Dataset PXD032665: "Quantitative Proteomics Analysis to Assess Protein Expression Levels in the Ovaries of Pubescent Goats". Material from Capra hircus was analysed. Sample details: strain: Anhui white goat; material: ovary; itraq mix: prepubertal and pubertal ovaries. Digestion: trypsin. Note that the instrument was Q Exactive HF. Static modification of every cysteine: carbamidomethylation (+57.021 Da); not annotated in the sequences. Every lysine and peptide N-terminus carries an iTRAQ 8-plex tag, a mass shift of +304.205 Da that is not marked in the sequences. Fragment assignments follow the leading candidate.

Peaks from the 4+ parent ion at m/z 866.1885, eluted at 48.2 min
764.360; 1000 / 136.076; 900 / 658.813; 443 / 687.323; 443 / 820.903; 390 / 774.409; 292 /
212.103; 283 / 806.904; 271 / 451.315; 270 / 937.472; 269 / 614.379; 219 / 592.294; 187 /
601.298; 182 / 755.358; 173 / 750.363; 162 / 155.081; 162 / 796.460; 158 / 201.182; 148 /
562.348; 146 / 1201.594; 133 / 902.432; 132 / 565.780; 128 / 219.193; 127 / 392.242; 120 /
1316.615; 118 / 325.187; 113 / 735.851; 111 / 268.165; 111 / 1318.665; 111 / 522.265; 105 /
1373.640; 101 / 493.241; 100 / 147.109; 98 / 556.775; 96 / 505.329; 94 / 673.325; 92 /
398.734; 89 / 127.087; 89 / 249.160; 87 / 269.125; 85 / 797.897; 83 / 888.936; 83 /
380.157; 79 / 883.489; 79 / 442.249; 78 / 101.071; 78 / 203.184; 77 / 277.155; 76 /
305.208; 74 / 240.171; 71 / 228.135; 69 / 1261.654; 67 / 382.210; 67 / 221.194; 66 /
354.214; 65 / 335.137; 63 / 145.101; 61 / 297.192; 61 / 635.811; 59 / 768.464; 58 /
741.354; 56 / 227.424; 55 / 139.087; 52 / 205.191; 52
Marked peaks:
764.360	b(13)(2+)
136.076	imm Y
658.813	b(10)(2+)
687.323	b(11)(2+)
820.903	b(14)(2+)
774.409	y(3)
212.103	int(PN)
451.315	y(1)
937.472	y(4)
614.379	y(2)
592.294	b(9)-H2O(2+)
601.298	b(9)(2+)
755.358	b(13)-H2O(2+)
155.081	int(GP)
796.460	b(5)
562.348	b(3)
1201.594	b(9)
902.432	b(15)(2+)
565.780	b(8)(2+)
392.242	b(1)
1316.615	b(10)
325.187	int(PNL)
735.851	b(12)(2+)
268.165	int(LGP)
1318.665	y(8)
522.265	b(7)(2+)
1373.640	b(11)
556.775	b(8)-H2O(2+)
505.329	b(2)
398.734	b(5)(2+)
127.087	int(GP-CO)
249.160	int(LY-CO)
269.125	int(GPN)
883.489	b(6)
442.249	b(6)(2+)
101.071	imm Q
277.155	int(LY)
228.135	int(VQ)
1261.654	y(7)
382.210	int(VQGP)
768.464	a(5)
Top hit: SLGPHSCSAN[+0.9840]GPGLYLVQGPNLYCYK
Confidence in the match: 0.99
PTMs: deamidation on N10 | Molecular formula: C140[13C]14H237N39[15N]2O45S2 | Monoisotopic mass: 3460.7369 Da | Bonds covered: 20 of 25 | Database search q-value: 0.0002 | Neutral mass: 3460.725 Da